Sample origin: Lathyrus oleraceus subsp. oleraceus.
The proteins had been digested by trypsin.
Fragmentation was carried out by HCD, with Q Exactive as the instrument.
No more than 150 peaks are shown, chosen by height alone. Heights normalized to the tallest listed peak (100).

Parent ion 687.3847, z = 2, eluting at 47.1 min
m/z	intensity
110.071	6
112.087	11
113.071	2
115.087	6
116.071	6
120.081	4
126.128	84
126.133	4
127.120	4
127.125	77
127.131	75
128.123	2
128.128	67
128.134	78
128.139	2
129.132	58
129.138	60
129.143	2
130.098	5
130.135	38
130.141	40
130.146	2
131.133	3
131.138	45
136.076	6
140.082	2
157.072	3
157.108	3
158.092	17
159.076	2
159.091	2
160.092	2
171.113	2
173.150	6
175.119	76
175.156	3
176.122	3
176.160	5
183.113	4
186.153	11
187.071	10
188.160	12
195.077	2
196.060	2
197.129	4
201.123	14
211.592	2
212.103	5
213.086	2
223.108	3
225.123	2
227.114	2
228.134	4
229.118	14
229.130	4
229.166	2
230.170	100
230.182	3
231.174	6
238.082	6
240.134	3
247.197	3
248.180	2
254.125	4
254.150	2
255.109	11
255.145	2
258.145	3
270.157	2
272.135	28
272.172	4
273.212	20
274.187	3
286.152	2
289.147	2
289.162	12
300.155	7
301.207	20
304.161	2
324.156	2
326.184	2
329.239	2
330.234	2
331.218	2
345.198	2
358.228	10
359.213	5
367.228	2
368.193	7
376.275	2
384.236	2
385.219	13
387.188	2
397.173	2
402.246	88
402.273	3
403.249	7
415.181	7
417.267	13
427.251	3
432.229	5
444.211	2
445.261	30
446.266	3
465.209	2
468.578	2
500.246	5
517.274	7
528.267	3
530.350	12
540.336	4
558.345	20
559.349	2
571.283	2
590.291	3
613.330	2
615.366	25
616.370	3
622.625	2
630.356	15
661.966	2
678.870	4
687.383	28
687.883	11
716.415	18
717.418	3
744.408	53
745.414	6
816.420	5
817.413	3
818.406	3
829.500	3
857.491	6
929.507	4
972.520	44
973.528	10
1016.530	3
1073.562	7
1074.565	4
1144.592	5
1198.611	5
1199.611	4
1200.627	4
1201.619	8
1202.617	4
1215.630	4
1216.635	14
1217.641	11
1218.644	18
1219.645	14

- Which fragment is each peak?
  y1 +R	175.119
y2 +N	289.162
y3 +I	402.246
y4 +D	517.274
y5 +I	630.356
y7 +GE	816.420
y8 +L	929.507
y9 +S	1016.530
y10 +G	1073.562
b1 +[+229.1629]-A	301.207
b2 +G	358.228
b3 +S	445.261
b4 +L	558.345
b5 +G	615.366
b6 +E	744.408
b7 +I	857.491
b8 +D	972.520
y1-18	157.108
y1-17	158.092
y2-17	272.135
y3-18	384.236
y3-17	385.219
y4-17	500.246
y5-17	613.330
b3-18	427.251
b4-18	540.336
a1	273.212
a2	330.234
a3	417.267
a4	530.350
a6	716.415
a7	829.500
p-17(2+)	678.870
p(2+)	687.383
int GE-28	159.076
int LG	171.113
int SL-18	183.113
int GE	187.071
int SL	201.123
int IN	228.134
int ID	229.118
int GSL-18	240.134
int GSL	258.145
int LGE	300.155
int SLGE	387.188
int GEID	415.181
imm R-17	112.087
tag ion	230.170
reporter	126.128
reporter	126.133
reporter	127.120
reporter	127.125
reporter	127.131
reporter	128.123
reporter	128.128
reporter	128.134
reporter	128.139
reporter	129.132
reporter	129.138
reporter	129.143
reporter	130.135
reporter	130.141
reporter	130.146
reporter	131.133
reporter	131.138
y1 13C	176.122
tag ion 13C	231.174
y3 13C	403.249
b3 13C	446.266
b4 13C	559.349
b5 13C	616.370
p(2+) 13C	687.883
a6 13C	717.418
b6 13C	745.414
b8 13C	973.528
y10 13C	1074.565

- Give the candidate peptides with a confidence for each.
  [+229.1629]-AGSLGEIDINR
Conf.: 99%

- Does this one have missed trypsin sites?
  Zero.

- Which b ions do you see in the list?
  b1, b2, b3, b4, b5, b6, b7 and b8.

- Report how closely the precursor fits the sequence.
  Calculation gives m/z 687.3829, hence an error of +2.6 ppm.

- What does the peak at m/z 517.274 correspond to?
  Assignment for m/z 517.274: y4, i.e. the last 4 residues (DINR), charge 1+.